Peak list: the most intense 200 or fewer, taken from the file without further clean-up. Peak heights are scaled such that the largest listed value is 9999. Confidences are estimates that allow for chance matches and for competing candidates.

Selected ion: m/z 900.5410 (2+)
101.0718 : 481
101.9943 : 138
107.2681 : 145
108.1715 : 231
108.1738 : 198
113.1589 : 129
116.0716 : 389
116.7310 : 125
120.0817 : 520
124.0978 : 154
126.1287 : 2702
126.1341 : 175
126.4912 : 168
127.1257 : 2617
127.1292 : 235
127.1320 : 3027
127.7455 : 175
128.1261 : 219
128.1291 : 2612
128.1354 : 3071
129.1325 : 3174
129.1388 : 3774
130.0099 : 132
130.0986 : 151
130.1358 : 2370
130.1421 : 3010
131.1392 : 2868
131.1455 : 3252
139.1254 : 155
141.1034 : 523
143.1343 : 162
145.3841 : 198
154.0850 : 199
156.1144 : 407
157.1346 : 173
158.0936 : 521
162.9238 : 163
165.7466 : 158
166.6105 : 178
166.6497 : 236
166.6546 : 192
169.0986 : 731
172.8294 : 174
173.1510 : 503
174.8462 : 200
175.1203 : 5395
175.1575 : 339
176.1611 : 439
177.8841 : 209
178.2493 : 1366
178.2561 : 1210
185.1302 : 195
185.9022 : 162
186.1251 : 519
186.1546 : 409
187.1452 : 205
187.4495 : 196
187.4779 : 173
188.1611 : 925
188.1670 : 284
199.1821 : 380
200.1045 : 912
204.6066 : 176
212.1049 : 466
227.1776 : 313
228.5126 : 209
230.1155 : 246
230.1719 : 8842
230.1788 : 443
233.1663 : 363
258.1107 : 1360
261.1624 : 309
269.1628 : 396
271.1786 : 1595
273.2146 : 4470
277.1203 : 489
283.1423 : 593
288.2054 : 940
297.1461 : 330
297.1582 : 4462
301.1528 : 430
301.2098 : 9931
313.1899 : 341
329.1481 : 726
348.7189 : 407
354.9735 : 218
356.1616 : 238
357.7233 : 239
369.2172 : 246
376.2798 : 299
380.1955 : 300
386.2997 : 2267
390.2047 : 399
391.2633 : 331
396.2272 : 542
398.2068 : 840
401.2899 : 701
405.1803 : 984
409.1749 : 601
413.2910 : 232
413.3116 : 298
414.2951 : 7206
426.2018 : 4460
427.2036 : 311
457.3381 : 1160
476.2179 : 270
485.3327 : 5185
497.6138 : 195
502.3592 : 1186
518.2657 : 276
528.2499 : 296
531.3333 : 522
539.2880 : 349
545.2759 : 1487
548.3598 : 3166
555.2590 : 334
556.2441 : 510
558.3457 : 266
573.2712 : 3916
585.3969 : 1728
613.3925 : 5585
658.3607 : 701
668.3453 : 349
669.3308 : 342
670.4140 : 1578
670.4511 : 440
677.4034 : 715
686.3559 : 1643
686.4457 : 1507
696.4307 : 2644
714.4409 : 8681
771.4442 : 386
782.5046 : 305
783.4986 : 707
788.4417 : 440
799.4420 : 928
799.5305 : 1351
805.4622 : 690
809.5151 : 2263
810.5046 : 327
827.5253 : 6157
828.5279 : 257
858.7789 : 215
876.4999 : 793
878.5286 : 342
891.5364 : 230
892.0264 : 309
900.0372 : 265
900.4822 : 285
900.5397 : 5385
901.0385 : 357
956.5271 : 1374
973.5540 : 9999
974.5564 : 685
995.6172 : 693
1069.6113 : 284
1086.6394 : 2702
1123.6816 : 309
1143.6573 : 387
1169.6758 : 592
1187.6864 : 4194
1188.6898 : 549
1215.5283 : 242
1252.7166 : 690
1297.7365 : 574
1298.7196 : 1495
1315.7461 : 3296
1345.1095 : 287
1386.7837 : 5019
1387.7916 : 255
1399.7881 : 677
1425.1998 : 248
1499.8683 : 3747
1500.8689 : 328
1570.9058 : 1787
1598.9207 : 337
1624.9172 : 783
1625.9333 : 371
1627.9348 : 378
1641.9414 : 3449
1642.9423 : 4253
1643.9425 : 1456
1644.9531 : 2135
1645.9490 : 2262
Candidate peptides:
* (tmt)-ALAQTIPAQEFIIR (prob. 0.99)
Modifications: a TMT 6/10/11-plex tag on the N-terminus
Molecular formula: C80[13C]4H139N20[15N]O22
Explained intensity: 80%
Cleavages seen: 13 of 13
Protein: GCN5-related N-acetyltransferase (Dhaf_2383, B8FTH8)
Taxon: Desulfitobacterium hafniense
Precursor neutral mass: 1799.067 Da
Peak labels: immonium Q at 101.0718; immonium F at 120.0817; tag reporter at 126.1287; tag reporter at 126.1341; tag reporter at 127.1257; tag reporter at 127.1292; tag reporter at 127.1320; tag reporter at 128.1261; tag reporter at 128.1291; tag reporter at 128.1354; tag reporter at 129.1325; tag reporter at 129.1388; tag reporter at 130.1358; tag reporter at 130.1421; tag reporter at 131.1392; tag reporter at 131.1455; internal-PA-CO at 141.1034; internal-LA-CO at 157.1346; y1-NH3 at 158.0936; internal-PA at 169.0986; y1 at 175.1203; internal-LA at 185.1302; internal-II-CO at 199.1821; internal-AQ at 200.1045; internal-QT-H2O at 212.1049; internal-II at 227.1776; internal-QT at 230.1155; cleaved tag at 230.1719; internal-FI-CO at 233.1663; internal-QE at 258.1107; internal-FI at 261.1624; y2-NH3 at 271.1786; a1 at 273.2146; internal-EF at 277.1203; internal-AQT-H2O at 283.1423; y2 at 288.2054; internal-PAQ at 297.1582; internal-AQT at 301.1528; b1 at 301.2098; internal-LAQ at 313.1899; internal-AQE at 329.1481; a2 at 386.2997; internal-EFI at 390.2047; y3 at 401.2899; internal-QEF at 405.1803; b2 at 414.2951; internal-PAQE at 426.2018; internal-PAQE isotope at 427.2036; a3 at 457.3381; internal-AQEF at 476.2179; b3 at 485.3327; internal-QEFI at 518.2657; y4-NH3 at 531.3333; y4 at 548.3598; internal-PAQEF at 573.2712; a4 at 585.3969; b4 at 613.3925; y5 at 677.4034; internal-PAQEFI at 686.3559; a5 at 686.4457; b5-H2O at 696.4307; b5 at 714.4409; y6-NH3 at 788.4417; a6 at 799.5305; y6 at 805.4622; b6-H2O at 809.5151; b6-NH3 at 810.5046; b6 at 827.5253; b6 isotope at 828.5279; y7 at 876.4999; parent-H2O++ at 891.5364; parent-NH3++ at 892.0264; parent++ at 900.5397; parent++ isotope at 901.0385; y8-NH3 at 956.5271; y8 at 973.5540; y8 isotope at 974.5564; b8 at 995.6172; y9-NH3 at 1069.6113; y9 at 1086.6394; b9 at 1123.6816; y10-H2O at 1169.6758; y10 at 1187.6864; y10 isotope at 1188.6898; b10 at 1252.7166; y11-H2O at 1297.7365; y11-NH3 at 1298.7196; y11 at 1315.7461; y12 at 1386.7837; y12 isotope at 1387.7916; b11 at 1399.7881; y13 at 1499.8683; y13 isotope at 1500.8689

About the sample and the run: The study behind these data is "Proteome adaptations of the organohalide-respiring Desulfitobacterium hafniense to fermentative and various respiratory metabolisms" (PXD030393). The sample was prepared from Desulfitobacterium hafniense DCB-2. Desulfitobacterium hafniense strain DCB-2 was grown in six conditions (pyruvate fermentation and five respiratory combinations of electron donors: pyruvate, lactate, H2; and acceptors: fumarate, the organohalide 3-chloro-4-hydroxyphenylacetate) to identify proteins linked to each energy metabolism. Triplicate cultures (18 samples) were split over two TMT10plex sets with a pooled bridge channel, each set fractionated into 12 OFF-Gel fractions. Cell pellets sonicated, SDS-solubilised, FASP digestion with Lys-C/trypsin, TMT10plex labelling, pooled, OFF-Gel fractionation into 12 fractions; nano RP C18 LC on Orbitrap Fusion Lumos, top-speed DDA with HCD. Conditions of this sample: strain: DCB-2; material: cells; extract: OFF-Gel peptide fraction; fraction: 07. enzyme=trypsin. MS instrument: Orbitrap Fusion Lumos | fragmentation: HCD.